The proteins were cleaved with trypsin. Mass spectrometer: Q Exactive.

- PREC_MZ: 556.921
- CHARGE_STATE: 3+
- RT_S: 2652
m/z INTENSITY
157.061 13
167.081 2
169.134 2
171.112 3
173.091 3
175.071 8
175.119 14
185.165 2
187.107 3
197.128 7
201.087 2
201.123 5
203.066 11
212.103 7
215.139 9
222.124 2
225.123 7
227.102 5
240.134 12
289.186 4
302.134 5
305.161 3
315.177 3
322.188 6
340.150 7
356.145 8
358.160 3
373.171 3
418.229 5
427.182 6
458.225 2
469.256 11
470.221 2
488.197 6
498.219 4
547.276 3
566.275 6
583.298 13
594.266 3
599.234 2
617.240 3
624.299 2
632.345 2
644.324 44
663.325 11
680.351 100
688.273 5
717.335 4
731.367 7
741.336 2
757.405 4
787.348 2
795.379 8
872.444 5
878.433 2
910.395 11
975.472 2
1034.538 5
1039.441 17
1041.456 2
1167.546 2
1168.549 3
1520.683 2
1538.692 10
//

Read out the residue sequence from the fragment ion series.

From precursor m/z 556.921 and charge 3+, the neutral mass comes to 1667.741 Da.

Reading from the C-terminal end, the y series starts at water plus a proton (19.018):
y1 175.119: +156.101 = R
y2 322.188: +147.069 = F
y3 469.256: +147.068 = F
y4 583.298: +114.042 = N
y5 680.351: +97.053 = P
y6 795.379: +115.028 = D
y7 910.395: +115.016 = D
y8 1039.441: +129.046 = E
y9 1167.546: +128.105 = K
End of the y ladder to MH+: 501.20 = residues not identified by this step

With a proton (1.007) as the starting point, the b ladder from the N-terminus reads:
b2 203.066: +202.059 = a gap, perhaps A + M, or D + S
b3 302.134: +99.068 = V
b4 373.171: +71.037 = A

b 373.171 plus y 1167.546 differs from the neutral mass plus two protons by 129.04 = E

Partial sequence: <gap 202.059>VAEKEDDPNFFR.

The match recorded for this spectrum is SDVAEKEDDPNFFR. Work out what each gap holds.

202.059 Da is SD, whose residues add up to 202.059.
Whole peptide: calculated 1667.743 Da, measured 1667.741.

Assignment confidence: 0.99
Annotated peaks: 680.351 is y5 | 1039.441 is y8 | 175.119 is y1 | 583.298 is y4 | 910.395 is y7 | 203.066 is b2 | 663.325 is y5-NH3 | 469.256 is y3 | 795.379 is y6 | 175.071 is a2 | 212.103 is int(PN) | 488.197 is int(KEDD) | 322.188 is y2 | 566.275 is y4-NH3 | 302.134 is b3 | 373.171 is b4 | 173.091 is int(AE-CO) | 171.112 is int(VA) | 305.161 is y2-NH3 | 458.225 is int(AEKE) | 201.087 is int(AE) | 741.336 is b7-H2O | 1167.546 is y9